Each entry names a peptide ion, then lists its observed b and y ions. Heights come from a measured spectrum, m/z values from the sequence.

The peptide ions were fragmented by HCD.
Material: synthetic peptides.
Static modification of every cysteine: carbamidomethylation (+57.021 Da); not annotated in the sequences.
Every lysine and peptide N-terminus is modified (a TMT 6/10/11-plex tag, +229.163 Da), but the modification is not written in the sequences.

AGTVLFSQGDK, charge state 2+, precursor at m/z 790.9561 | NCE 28
<pre>
1280.7048;80 y10
1223.6833;70 y9
1205.6364;250 b10
1122.6356;100 y8
1033.5880;40 b8
1023.5672;160 y7
910.4832;230 y6
905.5294;60 b7
818.4974;190 b6
763.4147;310 y5
676.3827;110 y4
671.4290;320 b5
558.3448;320 b4
548.3242;170 y3
491.3027;60 y2
459.2765;170 b3
376.2757;1000 y1
358.2288;80 b2
301.2073;220 b1
</pre>

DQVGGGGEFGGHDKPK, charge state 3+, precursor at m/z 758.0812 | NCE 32
<pre>
1442.6498;330 b13
1327.6228;50 b12
1190.5640;70 b11
1133.5425;50 b10
1076.5210;80 b9
964.5231;180 y15^2+
945.6133;50 y4
929.4526;120 b8
900.4575;440 b14^2+
850.9597;300 y13^2+
830.5864;130 y3
822.4489;40 y12^2+
743.3885;110 b6
721.8286;60 b13^2+
686.3671;50 b5
672.3954;240 y8^2+
629.3456;30 b4
598.8612;100 y7^2+
572.3242;170 b3
570.3505;100 y6^2+
541.8398;100 y5^2+
473.3285;410 y2
473.2557;130 b2
415.7968;1000 y3^2+
376.2757;150 y1
345.1971;370 b1
</pre>

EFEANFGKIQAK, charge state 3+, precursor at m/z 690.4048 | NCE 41
<pre>
1381.7516;40 b8
1102.7349;40 y6
1024.4938;140 b7
967.4723;110 b6
856.0008;40 y11^2+
847.4693;30 b11^2+
820.4039;280 b5
811.9507;90 b10^2+
782.4666;30 y10^2+
747.9215;60 b9^2+
717.9453;60 y9^2+
706.3609;190 b4
691.3795;550 b8^2+
688.4555;320 y4
682.4268;30 y8^2+
635.3238;430 b3
625.4053;80 y7^2+
575.3714;700 y3
551.8711;40 y6^2+
506.2812;230 b2
447.3128;740 y2
376.2757;1000 y1
359.2128;570 b1
</pre>

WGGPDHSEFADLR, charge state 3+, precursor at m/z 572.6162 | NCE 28
<pre>
974.4690;10 y8
879.4311;40 b6
837.4101;250 y7
771.3647;10 b12^2+
750.3781;140 y6
742.3721;300 b5
714.8227;820 b11^2+
657.3093;40 b10^2+
622.2888;60 y11^2+
621.7907;100 b9^2+
621.3355;110 y5
548.2565;210 b8^2+
530.2924;60 b3
487.7382;90 y8^2+
483.7352;180 b7^2+
474.2671;30 y4
473.2710;10 b2
440.2192;260 b6^2+
416.2495;20 b1
403.2299;20 y3
288.2030;1000 y2
175.1190;50 y1
</pre>

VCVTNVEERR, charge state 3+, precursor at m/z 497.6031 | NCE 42
<pre>
1162.5634;10 y9
1160.5819;20 b8
1031.5393;20 b7
903.4643;40 y7
902.4967;30 b6
803.4283;160 b5
802.4166;30 y6
689.3854;170 b4
688.3737;30 y5
658.8452;40 b9^2+
588.3377;290 b3
581.7853;160 y9^2+
501.7700;30 y8^2+
489.2693;1000 b2
460.2627;90 y3
452.2358;60 y7^2+
401.7119;40 y6^2+
344.6905;70 y5^2+
331.2201;110 y2
329.2386;580 b1
295.1562;30 y4^2+
230.6350;290 y3^2+
175.1190;910 y1
166.1137;500 y2^2+
</pre>

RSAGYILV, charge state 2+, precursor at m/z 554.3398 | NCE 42
<pre>
990.5934;20 b7
877.5093;260 b6
764.4252;1000 b5
722.4083;30 y7
601.3619;270 b4
544.3405;10 b3
495.8003;100 b7^2+
473.3033;20 b2
439.2583;460 b6^2+
386.2713;80 b1
382.7163;990 b5^2+
344.2544;80 y3
301.1846;260 b4^2+
231.1703;260 y2
118.0863;120 y1
</pre>

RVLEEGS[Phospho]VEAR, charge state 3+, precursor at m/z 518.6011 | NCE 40
<pre>
598.4238;40 b3
474.2671;110 y4
457.2689;110 b6^2+
428.7581;170 b5^2+
386.2713;60 b1
375.1987;170 y3
364.2368;200 b4^2+
299.7155;40 b3^2+
246.1561;1000 y2
243.1735;30 b2^2+
193.6393;180 b1^2+
175.1190;670 y1
</pre>

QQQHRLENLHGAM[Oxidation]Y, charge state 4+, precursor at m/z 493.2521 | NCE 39
<pre>
821.4422;10 b12^2+
785.9236;20 b11^2+
757.4129;10 b10^2+
688.8834;810 b9^2+
632.3414;1000 b8^2+
614.3459;50 b3
596.9757;10 b13^3+
575.3199;170 b7^2+
547.9639;110 b12^3+
524.2849;500 b11^3+
510.7986;20 b6^2+
505.2777;210 b10^3+
486.2874;70 b2
459.5914;80 b9^3+
454.2566;100 b5^2+
421.8967;170 b8^3+
383.8824;40 b7^3+
376.2061;20 b4^2+
358.2288;100 b1
329.1166;10 y2
303.1735;20 b5^3+
182.0812;160 y1
</pre>

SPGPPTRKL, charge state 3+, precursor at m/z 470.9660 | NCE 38
<pre>
547.8478;1000 y8^2+
499.3214;67 y7^2+
489.3598;267 y2
461.7690;133 b7^2+
317.2022;600 b1
</pre>

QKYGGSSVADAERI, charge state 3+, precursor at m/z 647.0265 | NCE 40
<pre>
1224.5854;70 y12
1061.5222;90 y11
1004.5007;30 y10
947.4792;20 y9
860.4472;50 y8
826.4382;180 b12^2+
791.4254;70 y13^2+
773.4152;30 y7
761.9169;140 b11^2+
726.3984;1000 b10^2+
715.4867;20 b2
674.3468;90 y6
668.8849;170 b9^2+
633.3663;290 b8^2+
583.8322;490 b7^2+
540.3161;180 b6^2+
496.8001;100 b5^2+
488.2827;810 y4
468.2894;130 b4^2+
439.7787;100 b3^2+
417.2456;20 y3
358.2288;240 b1
288.2030;250 y2
132.1019;30 y1
</pre>